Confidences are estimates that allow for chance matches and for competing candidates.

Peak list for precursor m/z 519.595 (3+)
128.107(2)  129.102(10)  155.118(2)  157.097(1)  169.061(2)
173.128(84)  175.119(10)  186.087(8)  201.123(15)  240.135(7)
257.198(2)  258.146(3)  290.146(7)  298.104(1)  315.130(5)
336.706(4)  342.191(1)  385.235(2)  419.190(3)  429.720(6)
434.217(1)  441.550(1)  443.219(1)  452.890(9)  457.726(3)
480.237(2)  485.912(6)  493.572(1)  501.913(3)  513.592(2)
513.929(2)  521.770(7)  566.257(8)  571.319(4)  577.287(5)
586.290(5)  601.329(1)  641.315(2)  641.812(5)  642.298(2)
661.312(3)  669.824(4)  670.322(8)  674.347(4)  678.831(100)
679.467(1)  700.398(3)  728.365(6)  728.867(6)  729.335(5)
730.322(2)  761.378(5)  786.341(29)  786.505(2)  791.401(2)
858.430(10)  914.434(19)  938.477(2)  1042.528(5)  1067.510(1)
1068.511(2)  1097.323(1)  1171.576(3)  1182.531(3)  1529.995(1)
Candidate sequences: {"TVGQEKKGYFEDR": "very strong"}
Mods: none
Formula: C68H105N19O23
Calculated monoisotopic mass: 1555.7631 Da
Backbone bonds with an ion: 11 of 12
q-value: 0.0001
Protein match: Glutamine synthetase (GLUL, P15104)
Protein positions: 328-340
Taxon: Homo sapiens
Order taken from the database: G8-Y9
Annotated peaks:
int VG-CO: 129.102
int VG: 157.097
a2: 173.128
y1: 175.119
int GQ: 186.087
b2: 201.123
b3-H2O: 240.135
int KK: 257.198
b3: 258.146
y2: 290.146
int GQE: 315.130
y3: 419.190
y11³⁺: 452.890
y7²⁺: 457.726
y12³⁺: 485.912
parent-H2O³⁺: 513.592
parent-H2O³⁺+i: 513.929
y8²⁺: 521.770
y4: 566.257
y9-H2O²⁺: 577.287
y9²⁺: 586.290
y10-H2O²⁺: 641.315
y10-NH3²⁺: 641.812
y11-H2O²⁺: 669.824
y11-NH3²⁺: 670.322
y11²⁺: 678.831
y12²⁺: 728.365
y12²⁺+i: 728.867
y6: 786.341
y7: 914.434
y8: 1042.528
y9: 1171.576

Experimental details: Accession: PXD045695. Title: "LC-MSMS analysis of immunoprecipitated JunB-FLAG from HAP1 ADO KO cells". Source organism: Homo sapiens. The sample: strain: HAP1; material: cells; genotype: ADO knockout, transfected with JUNB-FLAG plasmid; health: chronic myelogenous leukemia derived cell line; treatment: non-targeting control siRNA; dose: 25 nM siRNA; medium: IMDM; extract: JUNB-FLAG immunoprecipitation (Flag-Trap), Arg-C digest. Fragmentation by HCD; spectra measured on Orbitrap Eclipse.